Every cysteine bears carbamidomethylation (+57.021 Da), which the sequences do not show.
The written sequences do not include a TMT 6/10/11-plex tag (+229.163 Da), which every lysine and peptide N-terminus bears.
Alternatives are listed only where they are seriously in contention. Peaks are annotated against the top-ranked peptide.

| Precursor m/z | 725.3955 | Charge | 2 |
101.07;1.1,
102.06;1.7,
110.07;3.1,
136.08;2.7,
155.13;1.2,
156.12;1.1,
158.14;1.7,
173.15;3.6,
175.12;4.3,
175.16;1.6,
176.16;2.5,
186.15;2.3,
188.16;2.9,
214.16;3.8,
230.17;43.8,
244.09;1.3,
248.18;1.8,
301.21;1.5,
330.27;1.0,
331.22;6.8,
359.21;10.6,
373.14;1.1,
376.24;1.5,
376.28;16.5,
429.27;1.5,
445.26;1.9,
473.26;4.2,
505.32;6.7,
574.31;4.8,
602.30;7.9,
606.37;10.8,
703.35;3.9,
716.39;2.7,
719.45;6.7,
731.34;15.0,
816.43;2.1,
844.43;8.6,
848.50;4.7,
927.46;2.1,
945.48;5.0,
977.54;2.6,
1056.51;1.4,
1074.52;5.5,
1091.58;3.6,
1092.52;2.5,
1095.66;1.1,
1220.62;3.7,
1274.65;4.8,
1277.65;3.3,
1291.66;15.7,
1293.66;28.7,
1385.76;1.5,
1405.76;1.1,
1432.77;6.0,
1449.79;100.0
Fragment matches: p 1449.79, whole tag 230.17, y1 376.28, b4 731.34, y3 606.37, b1 359.21, b5 844.43, b3 602.30, a1 331.22, y2 505.32, y4 719.45, b7 1074.52, b6 945.48, a3 574.31, y5 848.50, b2 473.26, a4 703.35, y7 1091.58, p-H2O++ 716.39, y6 977.54, b6-H2O 927.46, a5 816.43, a2 445.26, E immonium 102.06, b7-H2O 1056.51, int NEE 373.14
Top candidate: ENEELTEK
Posterior probability: 99%
Intensity explained: 72% | Cleavages seen: 7 of 7 | Protein: Rho-associated protein kinase 1 (ROCK1, Q13464) | Position in protein: 958-965 | Taxon: Homo sapiens

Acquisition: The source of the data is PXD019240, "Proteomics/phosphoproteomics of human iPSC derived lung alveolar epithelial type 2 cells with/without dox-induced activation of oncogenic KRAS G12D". The biological material was derived from Homo sapiens. Tryptic digestion, TMT 10-plex labelling of eight samples, pooling, basic reversed-phase HPLC into 12 fractions; each fraction analysed directly for proteome and after phosphopeptide enrichment; HCD on Q Exactive HF-X; MaxQuant/Andromeda peak lists. Experimental condition: strain: iPSC line with NKX2-1 GFP and SFTPC tdTomato reporters; material: iPSC-derived alveolar epithelial type 2 cells; genotype: doxycycline-inducible KRAS G12D in AAVS1; extract: whole proteome; tmt mix: doxycycline vs vehicle. Proteins were subjected to digestion with trypsin. Measured on Q Exactive HF-X. The software merged each recognised isotope cluster into one peak at charge 1.